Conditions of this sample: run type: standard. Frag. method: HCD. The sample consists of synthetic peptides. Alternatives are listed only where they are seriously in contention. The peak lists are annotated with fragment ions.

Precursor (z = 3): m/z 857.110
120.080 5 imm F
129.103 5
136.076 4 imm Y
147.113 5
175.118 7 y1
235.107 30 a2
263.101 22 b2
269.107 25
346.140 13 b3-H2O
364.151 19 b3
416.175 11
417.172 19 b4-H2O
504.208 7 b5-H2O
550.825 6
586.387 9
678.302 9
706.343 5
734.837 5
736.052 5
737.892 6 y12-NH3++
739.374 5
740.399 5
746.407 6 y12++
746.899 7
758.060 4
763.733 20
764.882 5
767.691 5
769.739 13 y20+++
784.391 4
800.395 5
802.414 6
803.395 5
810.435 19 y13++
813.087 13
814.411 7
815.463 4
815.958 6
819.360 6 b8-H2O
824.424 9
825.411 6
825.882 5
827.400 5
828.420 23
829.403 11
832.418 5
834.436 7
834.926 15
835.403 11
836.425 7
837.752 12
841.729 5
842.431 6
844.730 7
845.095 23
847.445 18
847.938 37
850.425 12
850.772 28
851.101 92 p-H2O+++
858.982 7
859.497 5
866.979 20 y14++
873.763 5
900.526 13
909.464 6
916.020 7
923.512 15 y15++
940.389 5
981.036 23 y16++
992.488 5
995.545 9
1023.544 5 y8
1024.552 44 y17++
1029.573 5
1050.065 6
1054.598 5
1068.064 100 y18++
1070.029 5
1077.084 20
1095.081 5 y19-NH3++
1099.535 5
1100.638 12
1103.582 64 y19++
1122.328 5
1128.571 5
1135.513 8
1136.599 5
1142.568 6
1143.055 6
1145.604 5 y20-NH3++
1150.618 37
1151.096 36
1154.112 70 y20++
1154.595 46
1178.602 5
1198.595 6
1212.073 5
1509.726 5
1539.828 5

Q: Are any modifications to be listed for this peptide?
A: Nope.

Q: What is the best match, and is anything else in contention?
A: DFTASSDLLQQQVLNSGWKLYR - 0.99